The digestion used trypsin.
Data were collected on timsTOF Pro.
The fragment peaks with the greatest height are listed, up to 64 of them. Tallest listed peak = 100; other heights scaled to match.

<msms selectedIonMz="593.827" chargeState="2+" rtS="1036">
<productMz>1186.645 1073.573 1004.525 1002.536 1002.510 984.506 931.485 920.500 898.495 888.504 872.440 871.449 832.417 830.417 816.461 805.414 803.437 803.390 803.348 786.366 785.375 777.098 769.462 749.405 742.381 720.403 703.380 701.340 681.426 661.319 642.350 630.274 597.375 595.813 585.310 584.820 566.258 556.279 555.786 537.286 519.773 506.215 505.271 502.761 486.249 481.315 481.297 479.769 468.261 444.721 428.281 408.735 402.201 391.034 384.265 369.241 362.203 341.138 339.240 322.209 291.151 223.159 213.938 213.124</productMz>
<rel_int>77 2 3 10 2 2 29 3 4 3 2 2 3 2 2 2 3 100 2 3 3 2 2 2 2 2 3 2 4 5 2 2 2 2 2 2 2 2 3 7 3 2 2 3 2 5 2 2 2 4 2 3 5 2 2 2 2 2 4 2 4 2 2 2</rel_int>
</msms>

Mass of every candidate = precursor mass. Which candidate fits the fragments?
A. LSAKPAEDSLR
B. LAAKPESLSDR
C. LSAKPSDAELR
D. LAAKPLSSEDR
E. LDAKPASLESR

Best fit: D

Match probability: 99%
Ion assignments:
803.390 y7
1186.645 p
931.485 y8
537.286 y10++
481.315 b5
402.201 y7++
339.240 int KPL
681.426 b7
786.366 y7-NH3
785.375 y7-H2O
384.265 b4
1073.573 y10
584.820 p-H2O++
585.310 p-NH3++
506.215 y4
984.506 y9-H2O
1002.510 y9